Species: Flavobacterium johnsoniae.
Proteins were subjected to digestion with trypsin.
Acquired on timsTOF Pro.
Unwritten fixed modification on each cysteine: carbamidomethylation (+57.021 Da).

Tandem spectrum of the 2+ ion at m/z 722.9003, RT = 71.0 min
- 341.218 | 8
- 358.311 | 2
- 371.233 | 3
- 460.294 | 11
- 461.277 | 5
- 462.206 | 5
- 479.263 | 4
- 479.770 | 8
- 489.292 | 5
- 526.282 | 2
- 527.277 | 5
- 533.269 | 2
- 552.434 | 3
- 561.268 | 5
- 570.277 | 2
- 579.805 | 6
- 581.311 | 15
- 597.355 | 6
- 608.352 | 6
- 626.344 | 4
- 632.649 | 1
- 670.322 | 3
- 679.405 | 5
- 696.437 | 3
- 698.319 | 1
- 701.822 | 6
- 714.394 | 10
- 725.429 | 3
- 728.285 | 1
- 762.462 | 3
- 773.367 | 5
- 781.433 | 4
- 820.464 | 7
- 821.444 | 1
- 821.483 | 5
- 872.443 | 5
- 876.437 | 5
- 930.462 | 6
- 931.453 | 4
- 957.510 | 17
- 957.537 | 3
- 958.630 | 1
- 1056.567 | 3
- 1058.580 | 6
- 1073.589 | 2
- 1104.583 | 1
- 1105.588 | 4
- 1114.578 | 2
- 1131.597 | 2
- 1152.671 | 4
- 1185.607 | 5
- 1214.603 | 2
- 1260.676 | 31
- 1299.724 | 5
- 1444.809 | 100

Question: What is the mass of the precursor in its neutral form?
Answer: From (m/z − 1.00728) × 2 we get 1443.786 Da.

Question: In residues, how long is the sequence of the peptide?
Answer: 14 amino acid residues.

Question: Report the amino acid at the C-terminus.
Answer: Lysine, symbol K.

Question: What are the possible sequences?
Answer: ALVGFHVGGFAEIK
Est. probability: 99%

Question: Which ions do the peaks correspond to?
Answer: 1260.68 y(12), 957.51 y(9), 581.31 y(11)(2+), 714.39 precursor-17(2+), 341.22 b(4), 820.46 y(8), 1185.61 b(12), 479.26 y(9)(2+), 781.43 b(8), 1056.57 b(11), 371.23 y(3)-18, 1104.58 y(10)

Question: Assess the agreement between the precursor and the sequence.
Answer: The calculated m/z is 722.9010, so the error is -1.0 ppm.

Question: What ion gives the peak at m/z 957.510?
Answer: Assignment for m/z 957.510: y(9), i.e. the last 9 residues (HVGGFAEIK), charge 1+.

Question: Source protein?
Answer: Outer membrane protein beta-barrel domain-containing protein (Fjoh_0125, A5FNR0), residues 45 to 58.